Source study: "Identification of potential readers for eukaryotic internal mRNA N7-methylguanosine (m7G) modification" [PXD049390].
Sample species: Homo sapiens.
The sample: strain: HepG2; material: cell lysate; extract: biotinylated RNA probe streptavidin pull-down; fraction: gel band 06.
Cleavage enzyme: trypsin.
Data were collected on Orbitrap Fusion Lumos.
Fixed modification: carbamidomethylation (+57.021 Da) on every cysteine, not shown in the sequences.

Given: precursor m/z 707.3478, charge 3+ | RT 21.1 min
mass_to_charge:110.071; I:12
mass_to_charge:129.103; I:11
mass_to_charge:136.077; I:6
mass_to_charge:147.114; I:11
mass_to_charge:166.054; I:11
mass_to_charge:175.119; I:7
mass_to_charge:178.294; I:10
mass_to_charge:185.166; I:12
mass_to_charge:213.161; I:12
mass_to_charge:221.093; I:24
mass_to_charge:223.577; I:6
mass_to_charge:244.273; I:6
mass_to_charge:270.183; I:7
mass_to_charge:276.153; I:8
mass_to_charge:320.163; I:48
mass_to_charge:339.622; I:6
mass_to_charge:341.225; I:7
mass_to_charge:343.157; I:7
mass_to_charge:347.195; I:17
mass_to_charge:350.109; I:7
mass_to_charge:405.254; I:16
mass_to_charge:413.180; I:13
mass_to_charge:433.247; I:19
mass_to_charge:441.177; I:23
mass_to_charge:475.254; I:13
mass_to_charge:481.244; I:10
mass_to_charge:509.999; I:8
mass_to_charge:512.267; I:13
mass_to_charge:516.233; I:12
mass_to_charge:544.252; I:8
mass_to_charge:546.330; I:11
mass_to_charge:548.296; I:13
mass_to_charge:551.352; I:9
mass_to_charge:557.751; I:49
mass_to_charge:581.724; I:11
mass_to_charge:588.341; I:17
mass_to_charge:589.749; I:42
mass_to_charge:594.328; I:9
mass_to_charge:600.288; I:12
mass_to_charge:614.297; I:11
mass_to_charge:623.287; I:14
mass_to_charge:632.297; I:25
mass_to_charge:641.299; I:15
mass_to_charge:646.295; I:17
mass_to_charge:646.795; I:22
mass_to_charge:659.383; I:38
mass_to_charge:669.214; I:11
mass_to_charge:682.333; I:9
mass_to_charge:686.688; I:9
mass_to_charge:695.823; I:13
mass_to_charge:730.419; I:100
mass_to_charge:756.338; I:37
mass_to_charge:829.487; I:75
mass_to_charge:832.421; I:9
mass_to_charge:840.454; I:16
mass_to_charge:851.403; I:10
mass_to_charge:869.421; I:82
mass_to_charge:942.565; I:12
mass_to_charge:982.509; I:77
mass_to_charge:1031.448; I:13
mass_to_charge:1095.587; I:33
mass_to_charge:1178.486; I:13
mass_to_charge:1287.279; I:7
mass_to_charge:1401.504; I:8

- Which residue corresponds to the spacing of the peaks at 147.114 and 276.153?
  Taking the difference yields 129.039, in agreement with glutamate (E), residue mass 129.043.

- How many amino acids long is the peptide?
  Number of residues: 19.

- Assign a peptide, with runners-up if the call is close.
  1. STDHPKYSDM(+15.99)IVAAIQAEK (0.99)

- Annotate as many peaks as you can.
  {"imm H": 110.071, "y1-H2O": 129.103, "imm Y": 136.077, "y1": 147.114, "b4 2+": 221.093, "y2": 276.153, "y3": 347.195, "a4": 413.180, "b4": 441.177, "y4": 475.254, "b9 2+": 516.233, "y5": 588.341, "b10 2+": 589.749, "b11 2+": 646.295, "b11 2+ 13C": 646.795, "y6": 659.383, "b12 2+": 695.823, "y7": 730.419, "y8": 829.487, "y15 2+": 840.454, "y9": 942.565, "b9": 1031.448, "b10": 1178.486}

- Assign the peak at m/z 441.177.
  The m/z 441.177 peak is b4, meaning the first 4 residues (STDH), charge 1+.